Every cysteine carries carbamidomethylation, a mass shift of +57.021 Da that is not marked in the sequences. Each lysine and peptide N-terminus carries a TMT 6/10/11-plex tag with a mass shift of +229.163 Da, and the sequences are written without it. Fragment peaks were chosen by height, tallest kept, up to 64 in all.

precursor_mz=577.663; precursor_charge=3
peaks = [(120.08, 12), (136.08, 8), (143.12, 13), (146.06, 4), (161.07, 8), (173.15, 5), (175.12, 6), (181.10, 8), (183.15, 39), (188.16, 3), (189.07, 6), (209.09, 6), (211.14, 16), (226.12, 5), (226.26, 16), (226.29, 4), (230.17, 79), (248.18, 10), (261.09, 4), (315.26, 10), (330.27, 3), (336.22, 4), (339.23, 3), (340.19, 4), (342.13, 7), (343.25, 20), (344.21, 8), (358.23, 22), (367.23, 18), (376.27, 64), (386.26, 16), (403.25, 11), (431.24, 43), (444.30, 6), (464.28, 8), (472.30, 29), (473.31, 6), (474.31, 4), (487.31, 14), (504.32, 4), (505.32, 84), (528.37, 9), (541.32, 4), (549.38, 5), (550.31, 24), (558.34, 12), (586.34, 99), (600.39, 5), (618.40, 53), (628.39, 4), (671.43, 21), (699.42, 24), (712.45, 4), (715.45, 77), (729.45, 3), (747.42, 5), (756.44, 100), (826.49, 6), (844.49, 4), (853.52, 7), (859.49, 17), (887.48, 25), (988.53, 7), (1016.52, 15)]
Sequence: LENIGMEPLEK - 99%
Modifications: only the fixed ones
Calculated mass: 1729.9690 Da
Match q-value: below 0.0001
Protein: Trafficking protein particle complex subunit 9 (TRAPPC9, Q96Q05)
Location: 738-748
Order taken from the database: none
Fragment annotation:
mz,ion
756.44,b5
586.34,b3
505.32,y2
230.17,whole tag
715.45,y4
376.27,y1
618.40,y3
183.15,int(PL-CO)
472.30,b2
887.48,b6
699.42,b4
358.23,y4 2+
671.43,a4
343.25,b1
859.49,a6
211.14,int(PL)
1016.52,b7
487.31,y2-H2O
558.34,a3
315.26,a1
161.07,int(GM-CO)
988.53,a7
444.30,a2
826.49,y5-H2O
189.07,int(GM)
600.39,y3-H2O
261.09,int(ME)
340.19,int(EPL)
844.49,y5

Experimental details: The sample analysed here came from Homo sapiens. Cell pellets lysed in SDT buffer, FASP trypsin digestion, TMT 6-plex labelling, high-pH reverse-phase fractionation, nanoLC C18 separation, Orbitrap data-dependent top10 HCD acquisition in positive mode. The sample: strain: SaOS-2; material: osteosarcoma cells; tmt mix: MST4 overexpression and empty vector control, three replicates each. enzyme=trypsin. The spectra come from Orbitrap Fusion, and fragmentation was by HCD.